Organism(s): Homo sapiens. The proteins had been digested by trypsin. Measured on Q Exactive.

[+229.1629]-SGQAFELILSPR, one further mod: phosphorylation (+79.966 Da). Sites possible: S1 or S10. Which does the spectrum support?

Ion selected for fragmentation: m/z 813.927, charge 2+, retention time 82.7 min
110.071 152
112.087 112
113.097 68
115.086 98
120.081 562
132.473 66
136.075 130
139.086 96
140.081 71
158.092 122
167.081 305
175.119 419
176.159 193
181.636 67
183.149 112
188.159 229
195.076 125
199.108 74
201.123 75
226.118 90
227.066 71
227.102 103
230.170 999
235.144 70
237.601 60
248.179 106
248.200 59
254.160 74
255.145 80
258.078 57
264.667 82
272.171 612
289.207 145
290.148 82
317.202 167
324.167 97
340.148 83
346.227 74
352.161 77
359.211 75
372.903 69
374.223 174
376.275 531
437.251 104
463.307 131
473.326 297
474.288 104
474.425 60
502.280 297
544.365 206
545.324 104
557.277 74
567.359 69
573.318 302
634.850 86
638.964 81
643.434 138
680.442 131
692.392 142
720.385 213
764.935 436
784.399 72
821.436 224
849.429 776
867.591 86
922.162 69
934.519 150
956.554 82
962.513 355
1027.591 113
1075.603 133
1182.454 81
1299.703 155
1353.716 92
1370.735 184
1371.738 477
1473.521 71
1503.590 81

Placement on S10 fits b4 at 573.318, b6 at 849.429 and b7 at 962.513; placement on S1 does not. The residue carrying it is S10: [+229.1629]-SGQAFELILS[+79.9663]PR.

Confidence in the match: near certain
Assigned peaks: y1 (175.12), y2 (272.17), b1 (317.20), b2 (374.22), b3 (502.28), b4 (573.32), b5 (720.39), b6 (849.43), b7 (962.51), b8 (1075.60), y1-NH3 (158.09), y2-H2O (254.16), y2-NH3 (255.15), y5-H3PO4 (567.36), y6-H3PO4 (680.44), y8-H3PO4 (956.55), y9-H3PO4 (1027.59), a1 (289.21), a2 (346.23), a3 (474.29), a4 (545.32), a5 (692.39), a6 (821.44), a7 (934.52), parent-H3PO4++ (764.94), R-NH3 immonium (112.09), F immonium (120.08), whole tag (230.17)